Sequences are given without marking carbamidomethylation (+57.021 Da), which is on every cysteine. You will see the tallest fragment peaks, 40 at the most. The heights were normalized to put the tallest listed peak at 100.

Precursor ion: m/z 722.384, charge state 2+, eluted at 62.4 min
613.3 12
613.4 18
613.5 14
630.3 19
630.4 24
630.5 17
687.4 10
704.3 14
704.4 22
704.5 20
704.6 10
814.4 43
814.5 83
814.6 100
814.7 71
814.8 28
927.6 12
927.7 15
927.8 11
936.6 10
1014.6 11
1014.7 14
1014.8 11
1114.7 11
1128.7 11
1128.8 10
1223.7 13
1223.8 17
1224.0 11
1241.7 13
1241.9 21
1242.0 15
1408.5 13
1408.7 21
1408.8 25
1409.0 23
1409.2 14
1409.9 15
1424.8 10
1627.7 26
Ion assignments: b6-NH3 at 613.4, b6 at 630.4, y7 at 814.6, y8 at 927.7, y9 at 1014.7, y10 at 1128.7, y11-H2O at 1223.8, y11 at 1241.9
Candidate peptides:
1. MALNSLPNTQINK, probability 0.90
Calculated monoisotopic mass: 1442.7551 Da
Matched intensity: 26%
Cleavages seen: 5 of 12
From protein: Tyrosine--tRNA ligase (tyrS, Q6MST3)
Protein positions: 333-345

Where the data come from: The study's record names Mycoplasmoides genitalium G37 and Mycoplasma mycoides subsp. capri str. GM12. Experimental condition: strain: JCVI-Syn3A; material: membrane-enriched cell fraction; genotype: synthetic minimal genome; medium: SP4 medium with 3 mg/mL maltose; time: stationary phase; extract: trypsin/Lys-C digest, C18 cleanup. Peptides were generated by digestion with trypsin. Measured on LTQ Orbitrap Velos Pro. Fragment tolerance: 0.5 m/z.